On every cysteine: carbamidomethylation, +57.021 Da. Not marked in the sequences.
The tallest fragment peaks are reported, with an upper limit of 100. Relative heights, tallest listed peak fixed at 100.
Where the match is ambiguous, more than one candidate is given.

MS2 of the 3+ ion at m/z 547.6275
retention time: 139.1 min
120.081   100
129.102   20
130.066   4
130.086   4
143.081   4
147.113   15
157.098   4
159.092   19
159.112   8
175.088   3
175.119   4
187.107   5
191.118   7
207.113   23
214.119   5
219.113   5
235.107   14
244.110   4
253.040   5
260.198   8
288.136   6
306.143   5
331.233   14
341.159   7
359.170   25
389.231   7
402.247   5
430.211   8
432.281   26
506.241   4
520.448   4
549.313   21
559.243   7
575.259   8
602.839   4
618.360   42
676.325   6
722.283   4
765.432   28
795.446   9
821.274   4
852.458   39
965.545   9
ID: VSFAAAELSFWTAIK
Probability: 99%
Could also be: none found
Mods: none
Monoisotopic mass: 1639.8610 Da
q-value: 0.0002
What each peak is: 147.113 is y1; 260.198 is y2; 331.233 is y3; 432.281 is y4; 618.360 is y5; 765.432 is y6; 852.458 is y7; 965.545 is y8; 187.107 is b2; 676.325 is b7; 129.102 is y1-H2O; 130.086 is y1-NH3; 159.112 is a2; 143.081 is internal-AA; 191.118 is internal-FA-CO; 207.113 is internal-SF-CO; 214.119 is internal-AAA; 219.113 is internal-FA; 235.107 is internal-SF; 288.136 is internal-WT; 306.143 is internal-SFA; 341.159 is internal-WTA-H2O; 359.170 is internal-WTA; 506.241 is internal-FWTA; 120.081 is F immonium; 159.092 is W immonium

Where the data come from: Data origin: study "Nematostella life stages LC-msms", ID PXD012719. The sample under study is from Nematostella vectensis. Protein cleavage by trypsin. Instrument used: Q Exactive. Fragmentation used: HCD.